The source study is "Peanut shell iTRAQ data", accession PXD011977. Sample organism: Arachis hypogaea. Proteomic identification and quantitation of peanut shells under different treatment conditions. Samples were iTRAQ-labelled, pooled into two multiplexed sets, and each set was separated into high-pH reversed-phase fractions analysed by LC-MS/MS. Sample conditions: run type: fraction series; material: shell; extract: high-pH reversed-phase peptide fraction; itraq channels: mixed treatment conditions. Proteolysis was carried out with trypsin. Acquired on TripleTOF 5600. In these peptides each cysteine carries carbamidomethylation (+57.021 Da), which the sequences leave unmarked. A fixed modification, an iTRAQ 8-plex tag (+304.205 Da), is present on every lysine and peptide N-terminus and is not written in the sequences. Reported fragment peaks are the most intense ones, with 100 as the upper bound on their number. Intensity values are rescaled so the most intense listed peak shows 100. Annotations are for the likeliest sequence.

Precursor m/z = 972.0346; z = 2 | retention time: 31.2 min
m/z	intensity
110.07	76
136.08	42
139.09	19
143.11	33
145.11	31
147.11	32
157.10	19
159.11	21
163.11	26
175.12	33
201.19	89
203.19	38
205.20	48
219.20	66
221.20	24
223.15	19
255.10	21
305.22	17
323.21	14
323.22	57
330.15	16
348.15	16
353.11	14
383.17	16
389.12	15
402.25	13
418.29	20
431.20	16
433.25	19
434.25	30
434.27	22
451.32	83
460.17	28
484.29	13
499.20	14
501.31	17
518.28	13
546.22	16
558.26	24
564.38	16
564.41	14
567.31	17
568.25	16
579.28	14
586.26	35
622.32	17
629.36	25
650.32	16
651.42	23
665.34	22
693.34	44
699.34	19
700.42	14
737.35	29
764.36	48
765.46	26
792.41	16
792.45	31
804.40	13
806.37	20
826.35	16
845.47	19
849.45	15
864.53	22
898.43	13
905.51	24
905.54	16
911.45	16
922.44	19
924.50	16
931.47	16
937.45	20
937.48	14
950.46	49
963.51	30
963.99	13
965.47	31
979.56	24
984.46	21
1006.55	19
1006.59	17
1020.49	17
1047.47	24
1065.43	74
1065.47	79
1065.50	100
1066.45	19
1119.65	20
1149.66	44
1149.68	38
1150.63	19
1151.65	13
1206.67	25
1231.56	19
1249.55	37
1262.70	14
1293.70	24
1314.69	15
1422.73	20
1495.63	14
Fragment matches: 402.25: y3+, 434.25: b1+, 484.29: y4-NH3+, 501.31: y4+, 622.32: a3+, 629.36: y5+, 650.32: b3+, 737.35: b4+, 792.45: y6+, 806.37: b5-H2O+, 905.51: y7+, 937.48: b6+, 963.51: prec-NH3++, 1006.55: y8+, 1020.49: b7-H2O+, 1119.65: y9+, 1206.67: y10+, 1293.70: y11+, 1314.69: b9+, 1422.73: y12+
Leading candidate: ESESSITLYQVLNR
Assignment confidence: near certain
Elemental formula: C77[13C]7H139N22[15N]O29 | Monoisotopic mass: 1942.0314 Da | Cleavages seen: 11 of 13